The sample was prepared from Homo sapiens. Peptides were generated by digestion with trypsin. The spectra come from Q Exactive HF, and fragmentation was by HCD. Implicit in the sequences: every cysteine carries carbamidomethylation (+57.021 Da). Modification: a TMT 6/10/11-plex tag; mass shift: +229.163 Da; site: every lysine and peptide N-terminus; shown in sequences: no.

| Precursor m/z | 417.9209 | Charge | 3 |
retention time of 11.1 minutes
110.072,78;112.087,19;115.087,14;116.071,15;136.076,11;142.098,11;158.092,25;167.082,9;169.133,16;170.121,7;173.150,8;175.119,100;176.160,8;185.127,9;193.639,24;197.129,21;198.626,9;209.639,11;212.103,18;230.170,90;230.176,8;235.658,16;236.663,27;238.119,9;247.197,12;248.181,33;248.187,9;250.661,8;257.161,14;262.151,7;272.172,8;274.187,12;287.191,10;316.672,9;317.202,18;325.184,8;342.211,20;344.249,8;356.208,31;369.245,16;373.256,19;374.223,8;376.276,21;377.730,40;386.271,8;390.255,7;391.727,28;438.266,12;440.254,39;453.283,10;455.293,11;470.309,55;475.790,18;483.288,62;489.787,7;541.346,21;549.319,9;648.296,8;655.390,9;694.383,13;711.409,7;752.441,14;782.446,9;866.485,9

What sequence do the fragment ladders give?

The precursor's neutral mass is 1250.741 Da, given m/z 417.9209 and charge 3+.

Beginning at water plus a proton (19.018), read the y ions from the C-terminus:
y1 175.119: +156.101 = R
y2 274.187: +99.068 = V
y3 373.256: +99.069 = V
y4 470.309: +97.053 = P
y5 541.346: +71.037 = A
y6 655.390: +114.044 = N
y7 752.441: +97.051 = P
y8 866.485: +114.044 = N
What remains between the final y ion and the whole peptide (MH+)? 385.26 = R with the terminal +229.16

In the b series, reading runs from the N-terminus and begins at a proton (1.007):
b1 386.271: +385.264 = R with the terminal +229.16
b(n) 711.409: +325.138 = a gap that this step does not resolve
b(n) 782.446: +71.037 = A

It matches RNPNAPVVR, which is 1250.741 Da by calculation.

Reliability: 0.99
Peak annotations:
m/z 175.119: y1+
m/z 274.187: y2+
m/z 373.256: y3+
m/z 470.309: y4+
m/z 235.658: y4++
m/z 541.346: y5+
m/z 655.390: y6+
m/z 752.441: y7+
m/z 866.485: y8+
m/z 386.271: b1+
m/z 193.639: b1++
m/z 250.661: b2++
m/z 711.409: b4+
m/z 356.208: b4++
m/z 782.446: b5+
m/z 391.727: b5++
m/z 440.254: b6++
m/z 489.787: b7++
m/z 158.092: y1-NH3+
m/z 257.161: y2-NH3+
m/z 453.283: y4-NH3+
m/z 483.288: b2-NH3+
m/z 694.383: b4-NH3+
m/z 169.133: internal PV-CO
m/z 197.129: internal PV
m/z 212.103: internal NP
m/z 112.087: Imm-R-NH3
m/z 230.170: intact tag